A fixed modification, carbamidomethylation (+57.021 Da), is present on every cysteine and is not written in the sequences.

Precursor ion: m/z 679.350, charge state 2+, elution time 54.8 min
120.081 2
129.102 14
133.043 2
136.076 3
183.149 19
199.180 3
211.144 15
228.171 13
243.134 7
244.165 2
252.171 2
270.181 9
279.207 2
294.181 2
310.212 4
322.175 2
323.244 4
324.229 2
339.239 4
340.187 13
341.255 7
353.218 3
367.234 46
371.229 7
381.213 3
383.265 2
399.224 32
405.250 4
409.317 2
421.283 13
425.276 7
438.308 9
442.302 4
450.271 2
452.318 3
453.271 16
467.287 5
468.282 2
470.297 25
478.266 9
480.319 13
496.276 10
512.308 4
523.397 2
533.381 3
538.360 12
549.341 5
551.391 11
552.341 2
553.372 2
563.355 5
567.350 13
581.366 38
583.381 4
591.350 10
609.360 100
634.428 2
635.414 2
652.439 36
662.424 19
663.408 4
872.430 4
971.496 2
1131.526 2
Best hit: ILCVEGQWQPK - 90%
PTMs: only the fixed ones; Chemical formula: C61H96N16O17S; Monoisotopic mass: 1356.6860 Da; Share of listed intensity explained: 5%; Backbone bonds with an ion: 4 of 10; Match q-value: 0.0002; Protein match: Sushi domain-containing protein (A0A8C4NNZ1); Location: 69-79; Organism: Dicentrarchus labrax
Fragment assignments:
129.10: y1-H2O
872.43: y7
199.18: a2
1131.53: y9
133.04: Imm-C(cam)
971.50: y8
244.17: y2

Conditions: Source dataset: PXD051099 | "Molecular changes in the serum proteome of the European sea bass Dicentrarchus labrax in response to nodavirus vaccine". Sampled organism(s): Dicentrarchus labrax. Recorded for this sample: material: blood serum. Cleaved with trypsin. The measurements were made on Orbitrap Exploris 480.